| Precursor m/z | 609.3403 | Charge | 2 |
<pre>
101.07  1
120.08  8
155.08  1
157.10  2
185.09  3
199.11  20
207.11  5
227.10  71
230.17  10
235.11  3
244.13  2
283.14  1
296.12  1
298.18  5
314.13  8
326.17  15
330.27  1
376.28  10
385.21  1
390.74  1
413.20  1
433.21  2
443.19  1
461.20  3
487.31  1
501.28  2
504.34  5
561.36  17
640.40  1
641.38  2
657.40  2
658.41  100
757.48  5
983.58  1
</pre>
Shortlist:
#1 FSPEVPGQK[+229.1629] (99%)
PTMs: a TMT 6/10/11-plex tag on K9; Theoretical neutral mass: 1216.6655 Da; Mass error: +0.5 ppm; Matched intensity: 95%; Bonds covered: 6 of 8; Organism: Mus musculus; Order not shown by the fragments: F1-S2, P3-E4
Labelled peaks:
658.41  y(4)
227.10  internal-PE
199.11  internal-PE-CO
561.36  y(3)
326.17  internal-PEV
230.17  tag ion
376.28  y(1)
120.08  imm(F)
314.13  internal-SPE
757.48  y(5)
207.11  a(2)
504.34  y(2)
235.11  b(2)
185.09  internal-SP
461.20  b(4)
641.38  y(4)-NH3
433.21  a(4)
157.10  internal-SP-CO
413.20  internal-SPEV
296.12  internal-SPE-H2O
983.58  y(7)
155.08  internal-PG
283.14  internal-PGQ
487.31  y(2)-NH3
640.40  y(4)-H2O
443.19  b(4)-H2O
101.07  imm(Q)

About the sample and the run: The specimen is from Mus musculus. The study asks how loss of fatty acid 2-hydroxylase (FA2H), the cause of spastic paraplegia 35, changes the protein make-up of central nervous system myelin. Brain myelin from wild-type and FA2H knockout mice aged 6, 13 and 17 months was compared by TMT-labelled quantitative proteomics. Sample conditions: material: brain myelin; mixed conditions: wild type and FA2H knockout at 6, 13 and 17 months. Digestion was done with trypsin. Mass spectrometer: LTQ Orbitrap Velos. Where isotope peaks gave a fragment's charge, it was converted to its singly charged m/z.